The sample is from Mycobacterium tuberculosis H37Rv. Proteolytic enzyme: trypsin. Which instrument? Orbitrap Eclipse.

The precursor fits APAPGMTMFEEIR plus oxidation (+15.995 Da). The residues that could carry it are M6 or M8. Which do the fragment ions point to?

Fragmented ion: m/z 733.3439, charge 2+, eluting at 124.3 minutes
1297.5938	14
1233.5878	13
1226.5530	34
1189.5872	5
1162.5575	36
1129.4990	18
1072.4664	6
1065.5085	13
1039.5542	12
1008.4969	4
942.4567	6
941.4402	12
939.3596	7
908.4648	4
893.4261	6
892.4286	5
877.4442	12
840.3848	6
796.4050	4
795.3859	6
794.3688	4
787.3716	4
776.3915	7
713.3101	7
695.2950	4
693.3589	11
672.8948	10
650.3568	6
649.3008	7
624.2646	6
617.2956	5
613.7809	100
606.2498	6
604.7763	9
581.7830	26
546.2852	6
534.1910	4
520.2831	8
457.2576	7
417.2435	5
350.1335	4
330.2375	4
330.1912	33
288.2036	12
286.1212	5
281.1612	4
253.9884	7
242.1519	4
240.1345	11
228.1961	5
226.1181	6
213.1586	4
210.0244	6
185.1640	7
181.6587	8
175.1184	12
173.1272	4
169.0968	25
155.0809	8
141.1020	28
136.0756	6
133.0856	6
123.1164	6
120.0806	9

The modification must be on M8, not on M6, to fit y6 at 840.3848 and y7 at 941.4402. Site = M8; peptide = APAPGMTM(+15.99)FEEIR.

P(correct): 99%
Peak identities: immonium F (120.0806), a2 (141.1020), int(PG) (155.0809), b2 (169.0968), y1 (175.1184), int(APG) (226.1181), b3 (240.1345), int(PGM) (286.1212), y2 (288.2036), y3 (417.2435), y4 (546.2852), y10-CH4SO²⁺ (581.7830), y10-H2O²⁺ (604.7763), y10²⁺ (613.7809), y11-CH4SO²⁺ (617.2956), y11²⁺ (649.3008), y5 (693.3589), y6-CH4SO (776.3915), y6 (840.3848), y7-CH4SO (877.4442), y7 (941.4402), y9-CH4SO (1065.5085), y8 (1072.4664), y9 (1129.4990), y10-CH4SO (1162.5575), y10 (1226.5530), y11-CH4SO (1233.5878), y11 (1297.5938)